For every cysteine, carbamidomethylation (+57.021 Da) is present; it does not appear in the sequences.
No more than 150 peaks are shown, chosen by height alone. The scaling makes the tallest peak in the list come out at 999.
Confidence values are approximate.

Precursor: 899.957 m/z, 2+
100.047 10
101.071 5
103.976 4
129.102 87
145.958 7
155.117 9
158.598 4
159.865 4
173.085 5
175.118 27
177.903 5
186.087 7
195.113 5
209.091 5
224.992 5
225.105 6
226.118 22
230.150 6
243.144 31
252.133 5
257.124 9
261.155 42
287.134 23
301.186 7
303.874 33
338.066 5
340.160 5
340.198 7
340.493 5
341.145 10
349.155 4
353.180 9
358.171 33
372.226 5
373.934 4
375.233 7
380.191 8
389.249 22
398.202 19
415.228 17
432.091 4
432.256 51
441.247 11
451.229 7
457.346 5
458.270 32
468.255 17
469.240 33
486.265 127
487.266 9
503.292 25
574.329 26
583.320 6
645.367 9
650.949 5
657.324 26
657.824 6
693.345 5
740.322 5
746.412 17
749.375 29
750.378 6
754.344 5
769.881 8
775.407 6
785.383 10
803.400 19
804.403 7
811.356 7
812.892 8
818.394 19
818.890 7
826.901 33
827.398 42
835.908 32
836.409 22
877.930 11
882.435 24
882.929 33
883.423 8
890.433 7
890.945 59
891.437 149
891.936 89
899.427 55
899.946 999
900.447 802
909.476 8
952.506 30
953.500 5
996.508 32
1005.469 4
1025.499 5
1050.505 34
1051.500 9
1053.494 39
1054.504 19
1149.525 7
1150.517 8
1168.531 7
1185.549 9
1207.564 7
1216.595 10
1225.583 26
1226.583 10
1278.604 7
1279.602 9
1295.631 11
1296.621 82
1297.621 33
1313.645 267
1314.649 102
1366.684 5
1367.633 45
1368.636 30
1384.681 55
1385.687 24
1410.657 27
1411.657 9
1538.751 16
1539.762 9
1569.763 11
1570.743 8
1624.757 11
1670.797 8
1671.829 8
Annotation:
y2 +NK 261.155
y3 +K 389.249
y4 +N 503.292
y5 +A 574.329
y6 +A 645.367
y7 +T 746.412
y8 +Y 909.476
y9 +S 996.508
y11 +GY 1216.595
y12 +P 1313.645
y12^2+ 657.324
y13 +A 1384.681
y15 +GQ 1569.763
y15^2+ 785.383
y16 +T 1670.797
y16^2+ 835.908
b2 +KT 230.150
b4 +GQ 415.228
b5 +A 486.265
b6 +P 583.320
b8 +GY 803.400
b9 +S 890.433
b10 +Y 1053.494
b12 +TA 1225.583
b13 +A 1296.621
b14 +N 1410.657
b15 +K 1538.751
b15^2+ 769.881
b16^2+ +N 826.901
y1-H2O 129.102
y2-H2O 243.144
y3-NH3 372.226
y12-H2O 1295.631
y16-NH3^2+ 827.398
b4-NH3 398.202
b5-H2O 468.255
b5-NH3 469.240
b12-H2O 1207.564
b13-H2O 1278.604
b13-NH3 1279.602
b16-NH3^2+ 818.394
a5 458.270
a8 775.407
a10 1025.499
p-H2O^2+ 890.945
p-NH3^2+ 891.437
GQ internal 186.087
APG internal 226.118
GQA internal 257.124
TGQ internal 287.134
TGQA internal 358.171
imm. Q 101.071
b5 isotope 487.266
y12^2+ isotope 657.824
b8 isotope 804.403
b16-NH3^2+ isotope 818.890
y16^2+ isotope 836.409
p-NH3^2+ isotope 891.936
b10 isotope 1054.504
b12 isotope 1226.583
b13 isotope 1297.621
y12 isotope 1314.649
y13 isotope 1385.687
b14 isotope 1411.657
b15 isotope 1539.762
Likeliest peptide: KTGQAPGYSYTAANKNK
Estimated confidence: high, 99%
Other candidates: none close
Modifications: none | Chemical formula: C78H123N23O26 | Calculated mass: 1797.9010 Da | Bond coverage: 14 of 16 | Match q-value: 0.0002 | Organism: Homo sapiens | Observed mass: 1797.899 Da | Order not fixed by the main ion series: G3-Q4, G7-Y8

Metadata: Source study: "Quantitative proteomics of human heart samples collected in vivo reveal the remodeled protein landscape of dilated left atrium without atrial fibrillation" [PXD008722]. Source organism: Homo sapiens. The sample: material: right atrium biopsy; clinical group: mitral valve regurgitation; fraction: 11. Peptides were generated by digestion with trypsin. These are HCD spectra acquired on Q Exactive.